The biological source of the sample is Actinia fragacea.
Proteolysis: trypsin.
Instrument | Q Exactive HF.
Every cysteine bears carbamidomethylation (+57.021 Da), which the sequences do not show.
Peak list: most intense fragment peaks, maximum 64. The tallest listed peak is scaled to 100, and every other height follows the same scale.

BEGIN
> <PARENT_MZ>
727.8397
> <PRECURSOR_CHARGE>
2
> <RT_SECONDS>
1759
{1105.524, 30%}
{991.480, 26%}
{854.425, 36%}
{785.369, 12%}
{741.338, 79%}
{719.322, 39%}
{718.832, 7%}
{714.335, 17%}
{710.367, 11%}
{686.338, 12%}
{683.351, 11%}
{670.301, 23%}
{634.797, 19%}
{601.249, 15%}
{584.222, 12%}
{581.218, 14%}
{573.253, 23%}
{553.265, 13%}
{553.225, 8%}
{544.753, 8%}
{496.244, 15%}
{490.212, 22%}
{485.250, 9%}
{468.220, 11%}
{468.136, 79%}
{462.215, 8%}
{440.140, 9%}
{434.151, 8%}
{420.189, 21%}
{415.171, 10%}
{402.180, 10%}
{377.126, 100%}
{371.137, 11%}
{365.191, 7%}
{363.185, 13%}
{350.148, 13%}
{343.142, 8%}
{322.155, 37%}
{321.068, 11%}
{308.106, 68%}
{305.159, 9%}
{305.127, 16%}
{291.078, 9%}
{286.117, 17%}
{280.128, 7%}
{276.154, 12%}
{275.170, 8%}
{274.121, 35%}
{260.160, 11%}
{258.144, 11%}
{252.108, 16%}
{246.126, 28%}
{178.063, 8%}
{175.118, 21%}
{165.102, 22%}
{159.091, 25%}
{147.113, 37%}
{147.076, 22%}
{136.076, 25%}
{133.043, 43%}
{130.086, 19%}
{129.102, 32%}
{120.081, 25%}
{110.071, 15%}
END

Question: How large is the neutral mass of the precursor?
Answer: From (m/z − 1.00728) × 2 we get 1453.665 Da.

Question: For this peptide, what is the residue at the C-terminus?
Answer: Lysine, K.

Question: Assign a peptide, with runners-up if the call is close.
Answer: WYNHIASYGSEK
How sure: secure, 99%
Also possible: none found

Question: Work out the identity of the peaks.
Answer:
147.113 → y1
276.154 → y2
363.185 → y3
670.301 → y6
741.338 → y7
854.425 → y8
991.480 → y9
496.244 → y9++
1105.524 → y10
553.265 → y10++
634.797 → y11++
350.148 → b2
601.249 → b4
714.335 → b5
785.369 → b6
129.102 → y1-H2O
130.086 → y1-NH3
258.144 → y2-H2O
544.753 → y10-NH3++
584.222 → b4-NH3
322.155 → a2
573.253 → a4
686.338 → a5
718.832 → precursor-H2O++
719.322 → precursor-NH3++
252.108 → int(NH)
365.191 → int(NHI)
415.171 → int(YNH)
110.071 → imm H
136.076 → imm Y
159.091 → imm W

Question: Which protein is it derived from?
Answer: Elongation factor 1-beta (LOC116294457, A0A6P8HZ19, Actinia tenebrosa), residues 55 to 66.

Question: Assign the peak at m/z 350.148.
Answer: The peak at m/z 350.148 is the ion b2, which here means the first 2 residues (WY), charge 1+.